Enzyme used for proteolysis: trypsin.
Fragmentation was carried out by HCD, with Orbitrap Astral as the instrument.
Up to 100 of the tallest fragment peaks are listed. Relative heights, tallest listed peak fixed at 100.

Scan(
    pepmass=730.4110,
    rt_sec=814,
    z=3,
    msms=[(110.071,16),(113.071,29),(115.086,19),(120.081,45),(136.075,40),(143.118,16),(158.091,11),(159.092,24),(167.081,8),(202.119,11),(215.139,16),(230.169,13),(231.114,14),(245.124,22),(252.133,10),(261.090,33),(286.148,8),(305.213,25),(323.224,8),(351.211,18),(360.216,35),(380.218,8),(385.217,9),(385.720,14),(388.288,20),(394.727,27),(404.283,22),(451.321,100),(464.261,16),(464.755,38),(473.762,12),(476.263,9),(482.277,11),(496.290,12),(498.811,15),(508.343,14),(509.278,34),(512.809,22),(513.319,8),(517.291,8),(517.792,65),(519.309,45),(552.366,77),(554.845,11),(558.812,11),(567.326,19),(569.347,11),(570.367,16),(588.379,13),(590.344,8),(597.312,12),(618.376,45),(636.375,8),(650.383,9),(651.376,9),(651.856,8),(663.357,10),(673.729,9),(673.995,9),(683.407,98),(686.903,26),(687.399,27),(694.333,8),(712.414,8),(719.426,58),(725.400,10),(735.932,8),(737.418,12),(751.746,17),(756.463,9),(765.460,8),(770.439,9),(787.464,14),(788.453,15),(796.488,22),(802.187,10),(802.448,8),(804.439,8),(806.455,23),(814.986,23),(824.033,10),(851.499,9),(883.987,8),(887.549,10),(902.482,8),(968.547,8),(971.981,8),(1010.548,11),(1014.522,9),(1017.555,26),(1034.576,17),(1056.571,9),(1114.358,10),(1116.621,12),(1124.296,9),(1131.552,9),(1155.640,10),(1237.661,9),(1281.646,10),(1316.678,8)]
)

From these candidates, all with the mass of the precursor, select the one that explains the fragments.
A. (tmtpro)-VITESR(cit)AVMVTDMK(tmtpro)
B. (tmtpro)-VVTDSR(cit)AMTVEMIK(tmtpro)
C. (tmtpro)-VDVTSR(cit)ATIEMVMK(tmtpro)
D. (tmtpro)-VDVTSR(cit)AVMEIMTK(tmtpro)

Candidate D. Matched b and y ion counts: 4 for A, 9 for B, 11 for C and 15 for D.

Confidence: very likely
Fragment assignments:
y1: 451.32
y3: 683.41
y2: 552.37
b7++: 517.79
b4: 719.43
b2: 519.31
b3: 618.38
b7-NH3++: 509.28
b7-NH3: 1017.56
intact tag: 305.21
b5: 806.46
b1: 404.28
y4: 796.49
b8++: 567.33
b7: 1034.58
b8-NH3: 1116.62
b6-NH3++: 473.76
b6++: 482.28
b8-NH3++: 558.81
y7: 1155.64
y6: 1056.57